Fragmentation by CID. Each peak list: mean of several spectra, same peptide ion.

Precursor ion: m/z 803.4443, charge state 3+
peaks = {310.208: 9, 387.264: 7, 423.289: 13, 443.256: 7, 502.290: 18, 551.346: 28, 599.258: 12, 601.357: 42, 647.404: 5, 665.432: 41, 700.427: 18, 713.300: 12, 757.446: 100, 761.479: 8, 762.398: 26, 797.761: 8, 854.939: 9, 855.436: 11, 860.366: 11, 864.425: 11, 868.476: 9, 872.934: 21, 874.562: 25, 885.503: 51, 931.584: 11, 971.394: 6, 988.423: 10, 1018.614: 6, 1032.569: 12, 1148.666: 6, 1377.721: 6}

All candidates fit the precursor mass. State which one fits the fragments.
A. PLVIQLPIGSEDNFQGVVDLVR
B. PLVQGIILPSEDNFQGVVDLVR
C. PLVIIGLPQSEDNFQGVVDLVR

Option A: PLVIQLPIGSEDNFQGVVDLVR. Matched b and y ion counts: 16 for A, 11 for B and 12 for C.

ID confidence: secure
Assignments: b3 310.208 | y3 387.264 | b4 423.289 | y8 2+ 443.256 | y4 502.290 | b5 551.346 | int PIGSED 599.258 | y5 601.357 | b6-NH3 647.404 | y6 700.427 | y7 757.446 | b7 761.479 | parent-NH3 3+ 797.761 | y16-NH3 2+ 864.425 | y8-NH3 868.476 | y16 2+ 872.934 | b8 874.562 | y8 885.503 | b9 931.584 | b10 1018.614 | y9 1032.569